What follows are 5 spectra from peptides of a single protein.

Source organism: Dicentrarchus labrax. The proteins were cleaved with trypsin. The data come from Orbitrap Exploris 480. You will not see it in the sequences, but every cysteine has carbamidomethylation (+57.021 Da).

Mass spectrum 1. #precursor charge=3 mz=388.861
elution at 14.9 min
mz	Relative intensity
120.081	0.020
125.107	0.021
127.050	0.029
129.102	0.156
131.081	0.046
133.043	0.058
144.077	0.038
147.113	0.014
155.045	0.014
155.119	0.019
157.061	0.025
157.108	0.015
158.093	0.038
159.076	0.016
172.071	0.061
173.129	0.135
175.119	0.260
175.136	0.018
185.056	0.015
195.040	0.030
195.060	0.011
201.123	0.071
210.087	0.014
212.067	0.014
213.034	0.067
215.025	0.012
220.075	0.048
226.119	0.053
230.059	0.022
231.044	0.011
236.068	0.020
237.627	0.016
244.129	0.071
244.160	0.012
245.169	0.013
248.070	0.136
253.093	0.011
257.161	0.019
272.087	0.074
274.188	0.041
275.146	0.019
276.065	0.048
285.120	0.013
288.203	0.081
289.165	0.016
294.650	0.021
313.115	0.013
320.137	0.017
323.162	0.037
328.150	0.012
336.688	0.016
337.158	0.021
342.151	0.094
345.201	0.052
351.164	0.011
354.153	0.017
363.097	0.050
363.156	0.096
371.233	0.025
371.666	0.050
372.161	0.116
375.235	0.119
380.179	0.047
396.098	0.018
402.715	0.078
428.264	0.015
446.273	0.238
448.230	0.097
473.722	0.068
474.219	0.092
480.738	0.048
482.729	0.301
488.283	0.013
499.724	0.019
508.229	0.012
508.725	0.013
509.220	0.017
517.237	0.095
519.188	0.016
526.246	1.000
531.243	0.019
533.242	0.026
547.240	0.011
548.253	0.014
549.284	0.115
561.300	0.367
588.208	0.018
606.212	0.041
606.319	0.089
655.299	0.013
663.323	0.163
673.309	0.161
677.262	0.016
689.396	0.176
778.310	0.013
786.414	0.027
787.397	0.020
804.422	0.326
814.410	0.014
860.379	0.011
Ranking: {"LSCDKDATVR": "firm"}
Peak labels:
133.043: imm C(cam)
157.108: y(1)-H2O
158.093: y(1)-NH3
173.129: a(2)
175.119: y(1)
201.123: b(2)
220.075: internal-SC-CO
230.059: internal-SC-H2O
244.129: internal-DK
248.070: internal-SC
257.161: y(2)-NH3
274.188: y(2)
276.065: internal-CD
336.688: y(6)-NH3++
345.201: y(6)++
351.164: y(9)+++
363.097: internal-SCD
375.235: y(3)
402.715: y(7)++
428.264: y(4)-H2O
446.273: y(4)
473.722: y(8)-H2O++
474.219: y(8)-NH3++
482.729: y(8)++
517.237: y(9)-H2O++
519.188: internal-CDKD
526.246: y(9)++
561.300: y(5)
689.396: y(6)
786.414: y(7)-H2O
787.397: y(7)-NH3
804.422: y(7)

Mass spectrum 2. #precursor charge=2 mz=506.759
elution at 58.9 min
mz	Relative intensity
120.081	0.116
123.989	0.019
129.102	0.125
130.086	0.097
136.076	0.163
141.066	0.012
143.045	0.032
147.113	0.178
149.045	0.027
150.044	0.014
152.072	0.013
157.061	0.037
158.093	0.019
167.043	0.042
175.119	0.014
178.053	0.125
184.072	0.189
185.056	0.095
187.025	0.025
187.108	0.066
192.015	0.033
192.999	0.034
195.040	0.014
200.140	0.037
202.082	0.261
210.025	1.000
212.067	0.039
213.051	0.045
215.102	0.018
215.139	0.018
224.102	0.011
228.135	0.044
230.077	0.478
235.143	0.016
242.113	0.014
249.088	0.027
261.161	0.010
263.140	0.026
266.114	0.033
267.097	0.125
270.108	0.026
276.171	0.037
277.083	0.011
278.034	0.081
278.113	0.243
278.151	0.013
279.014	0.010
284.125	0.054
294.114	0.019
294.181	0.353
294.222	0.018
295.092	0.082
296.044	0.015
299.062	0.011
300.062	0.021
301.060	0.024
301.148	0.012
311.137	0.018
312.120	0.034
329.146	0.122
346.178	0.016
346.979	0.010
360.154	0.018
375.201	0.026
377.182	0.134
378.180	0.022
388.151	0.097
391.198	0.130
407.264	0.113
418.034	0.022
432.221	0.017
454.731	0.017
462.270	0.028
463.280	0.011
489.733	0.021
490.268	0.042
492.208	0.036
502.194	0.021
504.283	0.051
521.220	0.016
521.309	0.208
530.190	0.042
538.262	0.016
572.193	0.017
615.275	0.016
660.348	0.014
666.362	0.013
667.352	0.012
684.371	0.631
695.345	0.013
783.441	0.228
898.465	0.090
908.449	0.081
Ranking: {"NDVYNIFK": "firm"}
Peak labels:
120.081: imm F
129.102: y(1)-H2O
130.086: y(1)-NH3
136.076: imm Y
147.113: y(1)
187.108: internal-DV-CO
200.140: internal-NI-CO
202.082: a(2)
212.067: b(2)-H2O
213.051: b(2)-NH3
215.102: internal-DV
228.135: internal-NI
230.077: b(2)
235.143: internal-VY-CO
261.161: y(4)++
263.140: internal-VY
276.171: y(2)-H2O
278.113: internal-YN
294.181: y(2)
301.148: a(3)
311.137: b(3)-H2O
312.120: b(3)-NH3
329.146: b(3)
375.201: internal-NIF
377.182: internal-VYN
391.198: internal-YNI
407.264: y(3)
490.268: internal-VYNI
492.208: b(4)
504.283: y(4)-NH3
521.309: y(4)
538.262: internal-YNIF
667.352: y(5)-NH3
684.371: y(5)
783.441: y(6)
898.465: y(7)

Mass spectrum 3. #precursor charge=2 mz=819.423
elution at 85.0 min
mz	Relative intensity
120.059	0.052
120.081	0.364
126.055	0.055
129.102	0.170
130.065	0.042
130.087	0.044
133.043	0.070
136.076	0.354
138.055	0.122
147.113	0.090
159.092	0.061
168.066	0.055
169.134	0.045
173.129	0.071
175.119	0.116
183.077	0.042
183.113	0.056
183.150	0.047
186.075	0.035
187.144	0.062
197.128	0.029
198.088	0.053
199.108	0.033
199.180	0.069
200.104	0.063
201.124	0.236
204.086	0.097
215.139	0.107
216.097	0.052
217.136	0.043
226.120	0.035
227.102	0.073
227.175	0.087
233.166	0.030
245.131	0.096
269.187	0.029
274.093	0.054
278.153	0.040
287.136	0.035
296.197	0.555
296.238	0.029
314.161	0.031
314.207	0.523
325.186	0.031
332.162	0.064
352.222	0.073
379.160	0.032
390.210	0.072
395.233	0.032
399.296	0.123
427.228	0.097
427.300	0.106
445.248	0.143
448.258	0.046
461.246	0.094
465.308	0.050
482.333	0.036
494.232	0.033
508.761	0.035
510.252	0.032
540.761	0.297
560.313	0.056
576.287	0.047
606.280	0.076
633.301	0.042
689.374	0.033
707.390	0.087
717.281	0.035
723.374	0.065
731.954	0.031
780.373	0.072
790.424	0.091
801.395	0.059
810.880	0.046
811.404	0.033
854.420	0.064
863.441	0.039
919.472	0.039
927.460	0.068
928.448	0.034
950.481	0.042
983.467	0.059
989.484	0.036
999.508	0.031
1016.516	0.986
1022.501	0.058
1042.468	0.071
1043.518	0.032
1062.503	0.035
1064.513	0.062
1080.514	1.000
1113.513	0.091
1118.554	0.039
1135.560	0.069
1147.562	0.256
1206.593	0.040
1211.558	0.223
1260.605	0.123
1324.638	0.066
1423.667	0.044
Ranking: {"ISLLMPEM(+15.99)FVAGSAR": "firm"}
Peak labels:
120.081: imm F
173.129: a(2)
175.119: y(1)
183.113: b(2)-H2O
198.088: internal-AGS-H2O
199.108: internal-PE-CO
199.180: internal-LL-CO
201.124: b(2)
216.097: internal-AGS
217.136: internal-LM-CO
227.102: internal-PE
227.175: internal-LL
245.131: internal-LM
287.136: internal-AGSA
296.197: b(3)-H2O
314.207: b(3)
390.210: y(4)
445.248: internal-SLLM
461.246: y(5)
508.761: y(10)-CH4SO++
540.761: y(10)++
560.313: y(6)
606.280: y(11)++
689.374: y(7)-H2O
707.390: y(7)
790.424: y(8)-CH4SO
854.420: y(8)
983.467: y(9)
1016.516: y(10)-CH4SO
1062.503: y(10)-H2O
1080.514: y(10)
1147.562: y(11)-CH4SO
1211.558: y(11)
1324.638: y(12)

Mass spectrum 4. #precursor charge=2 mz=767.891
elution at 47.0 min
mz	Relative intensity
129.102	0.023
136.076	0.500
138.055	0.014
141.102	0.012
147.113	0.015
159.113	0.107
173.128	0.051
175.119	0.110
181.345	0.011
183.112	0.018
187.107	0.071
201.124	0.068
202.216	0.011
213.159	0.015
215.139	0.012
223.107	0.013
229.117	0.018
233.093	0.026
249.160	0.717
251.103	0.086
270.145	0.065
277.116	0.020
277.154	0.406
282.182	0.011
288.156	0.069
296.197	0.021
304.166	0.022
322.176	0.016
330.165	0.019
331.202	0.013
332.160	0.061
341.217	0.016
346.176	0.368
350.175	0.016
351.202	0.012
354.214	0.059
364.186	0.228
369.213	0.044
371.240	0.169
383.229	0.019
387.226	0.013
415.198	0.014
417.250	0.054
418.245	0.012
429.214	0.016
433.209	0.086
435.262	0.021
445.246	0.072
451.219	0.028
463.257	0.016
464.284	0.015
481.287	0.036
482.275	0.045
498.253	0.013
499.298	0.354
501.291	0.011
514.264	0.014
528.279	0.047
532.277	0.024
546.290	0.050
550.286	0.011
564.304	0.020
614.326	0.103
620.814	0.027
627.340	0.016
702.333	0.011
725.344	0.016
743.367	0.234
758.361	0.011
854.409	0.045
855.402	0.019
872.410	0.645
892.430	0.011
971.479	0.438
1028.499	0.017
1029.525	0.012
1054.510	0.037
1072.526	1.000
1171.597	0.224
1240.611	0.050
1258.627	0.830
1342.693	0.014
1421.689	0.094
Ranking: {"IYSVTVEEDQPVR": "firm"}
Peak labels:
136.076: imm Y
159.113: internal-SV-CO
173.128: internal-VT-CO
175.119: y(1)
183.112: internal-VT-H2O
187.107: internal-SV
201.124: internal-VT
223.107: internal-YS-CO
229.117: internal-VE
233.093: internal-YS-H2O
249.160: a(2)
251.103: internal-YS
270.145: internal-SVT-H2O
277.154: b(2)
288.156: internal-SVT
330.165: internal-TVE
346.176: b(3)-H2O
354.214: y(3)-NH3
364.186: b(3)
371.240: y(3)
387.226: internal-SVTV
435.262: a(4)
445.246: b(4)-H2O
451.219: internal-YSVT
463.257: b(4)
481.287: y(4)-H2O
482.275: y(4)-NH3
499.298: y(4)
546.290: b(5)-H2O
564.304: b(5)
614.326: y(5)
620.814: y(11)-H2O++
743.367: y(6)
872.410: y(7)
971.479: y(8)
1054.510: y(9)-H2O
1072.526: y(9)
1171.597: y(10)
1240.611: y(11)-H2O
1258.627: y(11)
1421.689: y(12)

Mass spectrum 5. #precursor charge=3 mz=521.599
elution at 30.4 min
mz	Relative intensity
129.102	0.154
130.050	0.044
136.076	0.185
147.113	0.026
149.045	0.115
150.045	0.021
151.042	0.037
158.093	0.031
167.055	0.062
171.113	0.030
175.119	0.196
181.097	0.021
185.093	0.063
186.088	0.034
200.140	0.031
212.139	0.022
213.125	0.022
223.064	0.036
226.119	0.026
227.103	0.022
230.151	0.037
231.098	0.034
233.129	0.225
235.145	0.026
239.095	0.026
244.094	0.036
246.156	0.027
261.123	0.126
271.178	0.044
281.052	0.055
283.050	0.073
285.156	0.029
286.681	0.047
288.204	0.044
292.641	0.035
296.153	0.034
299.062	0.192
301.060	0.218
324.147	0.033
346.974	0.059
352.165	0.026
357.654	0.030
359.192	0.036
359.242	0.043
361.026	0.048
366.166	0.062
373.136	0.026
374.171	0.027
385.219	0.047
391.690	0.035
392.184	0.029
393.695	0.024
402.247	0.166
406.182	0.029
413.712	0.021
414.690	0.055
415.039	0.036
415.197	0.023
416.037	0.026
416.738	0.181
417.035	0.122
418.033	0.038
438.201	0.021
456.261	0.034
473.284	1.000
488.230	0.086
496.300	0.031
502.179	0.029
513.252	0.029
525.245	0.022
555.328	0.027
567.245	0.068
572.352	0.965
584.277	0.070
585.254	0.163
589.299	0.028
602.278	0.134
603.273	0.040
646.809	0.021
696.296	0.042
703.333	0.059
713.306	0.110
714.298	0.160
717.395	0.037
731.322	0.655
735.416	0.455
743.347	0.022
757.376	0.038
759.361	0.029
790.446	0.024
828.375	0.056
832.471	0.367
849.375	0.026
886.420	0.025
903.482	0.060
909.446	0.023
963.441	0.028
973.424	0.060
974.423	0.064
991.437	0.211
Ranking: {"KTEENEPYVANLR": "firm"}
Peak labels:
136.076: imm Y
158.093: y(1)-NH3
171.113: internal-VA
175.119: y(1)
186.088: internal-AN
212.139: b(2)-H2O
213.125: b(2)-NH3
227.103: internal-EP
230.151: b(2)
231.098: internal-TE
233.129: internal-PY-CO
244.094: internal-EN
261.123: internal-PY
271.178: y(2)-NH3
285.156: internal-VAN
286.681: y(5)++
288.204: y(2)
292.641: b(5)-H2O++
357.654: b(6)-NH3++
359.192: b(3)
366.166: b(6)++
373.136: internal-EEN
385.219: y(3)-NH3
402.247: y(3)
406.182: b(7)-NH3++
414.690: b(7)++
416.738: y(7)++
456.261: y(4)-NH3
473.284: y(4)
488.230: b(4)
502.179: internal-EENE
555.328: y(5)-NH3
572.352: y(5)
585.254: b(5)-NH3
602.278: b(5)
713.306: b(6)-H2O
714.298: b(6)-NH3
731.322: b(6)
735.416: y(6)
828.375: b(7)
832.471: y(7)
963.441: a(8)
973.424: b(8)-H2O
974.423: b(8)-H2O isotope
991.437: b(8)

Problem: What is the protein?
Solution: Alpha-2-macroglobulin (LOC127362918, A0A8P4G962).